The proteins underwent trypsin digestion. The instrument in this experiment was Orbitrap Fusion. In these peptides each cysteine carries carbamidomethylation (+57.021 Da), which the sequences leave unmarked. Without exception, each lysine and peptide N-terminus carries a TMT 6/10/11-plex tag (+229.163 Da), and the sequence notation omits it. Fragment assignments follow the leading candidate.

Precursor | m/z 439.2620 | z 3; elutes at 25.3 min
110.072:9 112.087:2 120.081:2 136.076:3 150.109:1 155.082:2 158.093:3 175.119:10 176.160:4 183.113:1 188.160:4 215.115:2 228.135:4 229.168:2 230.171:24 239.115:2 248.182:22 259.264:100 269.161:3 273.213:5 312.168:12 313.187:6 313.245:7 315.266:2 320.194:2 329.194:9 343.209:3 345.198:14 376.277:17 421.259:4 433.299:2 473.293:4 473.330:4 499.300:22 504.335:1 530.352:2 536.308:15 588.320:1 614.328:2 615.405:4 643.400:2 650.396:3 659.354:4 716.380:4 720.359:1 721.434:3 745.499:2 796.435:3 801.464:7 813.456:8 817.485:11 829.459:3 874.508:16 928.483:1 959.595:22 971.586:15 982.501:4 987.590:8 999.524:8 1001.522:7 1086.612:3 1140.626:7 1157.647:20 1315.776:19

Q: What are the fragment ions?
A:
  112.087 R-NH3 immonium
  158.093 y1-NH3
  175.119 y1
  215.115 y2-NH3
  230.171 cleaved tag
  312.168 y3-NH3
  329.194 y3
  345.198 b1
  499.300 y5
  614.328 y6
  643.400 internal KDGI
  817.485 b3
  874.508 b4
  959.595 a5
  971.586 y7
  987.590 b5
  1315.776 prec

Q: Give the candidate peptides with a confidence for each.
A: DKDGIPGR
Reliability: high
Other possibilities: none found

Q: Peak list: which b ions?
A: b1, b3, b4 and b5.

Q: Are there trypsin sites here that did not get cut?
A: The missed-cleavage count is 1, with no cut after K2.

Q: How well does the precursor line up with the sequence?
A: Theoretical m/z = 439.2627, thus error = -1.5 ppm.